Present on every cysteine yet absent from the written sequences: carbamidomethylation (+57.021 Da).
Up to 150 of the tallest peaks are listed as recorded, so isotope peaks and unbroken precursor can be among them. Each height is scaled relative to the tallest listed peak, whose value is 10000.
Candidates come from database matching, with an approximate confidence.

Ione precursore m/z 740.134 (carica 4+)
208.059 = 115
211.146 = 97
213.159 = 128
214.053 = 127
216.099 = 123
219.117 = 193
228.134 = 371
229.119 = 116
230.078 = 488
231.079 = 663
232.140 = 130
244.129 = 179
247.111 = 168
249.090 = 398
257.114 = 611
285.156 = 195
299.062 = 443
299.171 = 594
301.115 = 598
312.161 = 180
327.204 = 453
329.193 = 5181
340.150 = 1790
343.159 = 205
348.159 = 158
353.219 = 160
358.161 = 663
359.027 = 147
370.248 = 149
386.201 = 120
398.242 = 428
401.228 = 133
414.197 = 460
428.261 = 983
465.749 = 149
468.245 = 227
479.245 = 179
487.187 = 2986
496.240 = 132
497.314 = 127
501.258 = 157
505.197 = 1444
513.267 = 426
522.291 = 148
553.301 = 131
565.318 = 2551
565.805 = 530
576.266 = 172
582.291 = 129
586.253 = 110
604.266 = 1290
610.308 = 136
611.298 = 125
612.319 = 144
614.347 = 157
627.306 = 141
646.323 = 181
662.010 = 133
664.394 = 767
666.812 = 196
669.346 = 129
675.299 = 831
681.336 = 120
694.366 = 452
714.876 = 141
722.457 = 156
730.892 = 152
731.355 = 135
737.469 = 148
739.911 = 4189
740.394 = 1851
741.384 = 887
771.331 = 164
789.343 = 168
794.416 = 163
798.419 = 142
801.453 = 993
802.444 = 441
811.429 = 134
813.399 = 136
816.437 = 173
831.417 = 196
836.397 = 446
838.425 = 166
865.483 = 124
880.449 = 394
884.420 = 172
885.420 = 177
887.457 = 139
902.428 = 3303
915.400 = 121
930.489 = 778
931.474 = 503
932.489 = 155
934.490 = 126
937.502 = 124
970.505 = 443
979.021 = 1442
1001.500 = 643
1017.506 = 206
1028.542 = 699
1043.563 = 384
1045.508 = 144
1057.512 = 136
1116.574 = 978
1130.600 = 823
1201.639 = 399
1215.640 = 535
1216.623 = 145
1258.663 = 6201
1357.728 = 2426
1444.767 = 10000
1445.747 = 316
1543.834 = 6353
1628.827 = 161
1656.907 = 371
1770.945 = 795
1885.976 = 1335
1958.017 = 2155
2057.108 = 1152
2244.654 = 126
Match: (+27.99)-EVTM(+15.99)VANLVADNLVSVGASLEHVHVPGR
ID confidence: 90%
PTMs: formylation on the N-terminus and oxidation on M4 | Molecular formula: C127H209N37O42S | Theoretical neutral mass: 2956.5077 Da | Intensity explained: 75% | Protein match: Dihydroxyacetone kinase (SMACR_02626, A0A8S9A4M4) | Location: 199-226 | Organism: Sordaria macrospora
Peak assignments: 232.140 is y2, 329.193 is y3, 428.261 is y4, 565.318 is y5, 664.394 is y6, 801.453 is y7, 401.228 is y7^2, 930.489 is y8, 465.749 is y8^2, 1043.563 is y9, 522.291 is y9^2, 1130.600 is y10, 565.805 is y10^2, 1201.639 is y11, 1258.663 is y12, 1357.728 is y13, 1444.767 is y14, 1543.834 is y15, 1656.907 is y16, 1770.945 is y17, 1885.976 is y18, 979.021 is y19^2, 1028.542 is y20^2, 257.114 is b2, 358.161 is b3, 505.197 is b4, 604.266 is b5, 675.299 is b6, 789.343 is b7, 902.428 is b8, 1001.500 is b9, 312.161 is y3-17, 934.490 is y18-18^2, 970.505 is y19-17^2, 340.150 is b3-18, 487.187 is b4-18, 586.253 is b5-18, 771.331 is b7-18, 838.425 is b8-64, 884.420 is b8-18, 937.502 is b9-64, 229.119 is a2, 576.266 is a5, 213.159 is internal LV, 216.099 is internal GAS, 219.117 is internal M(+15.99)V-28, 228.134 is internal NL, 230.078 is internal DN, 231.079 is internal TM(+15.99)-18, 244.129 is internal SVG, 247.111 is internal M(+15.99)V, 249.090 is internal TM(+15.99), 285.156 is internal VAN, 299.171 is internal ANL, 301.115 is internal ADN, 327.204 is internal NLV, 343.159 is internal DNL, 348.159 is internal VTM(+15.99), 398.242 is internal VANL, 414.197 is internal ADNL, 885.420 is b8-18+i

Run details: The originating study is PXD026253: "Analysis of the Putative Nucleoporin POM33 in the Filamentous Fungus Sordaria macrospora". Species: Sordaria macrospora. Experimental condition: material: mycelium; medium: biomalt maize medium (BMM), liquid; time: 3 days growth; extract: anti-TagRFP-T pulldown, in-gel tryptic digest. The peptides result from digestion with trypsin. Data acquired on Q Exactive HF. Multiply charged fragments may be listed at their singly charged m/z, since the data were charge-deconvoluted.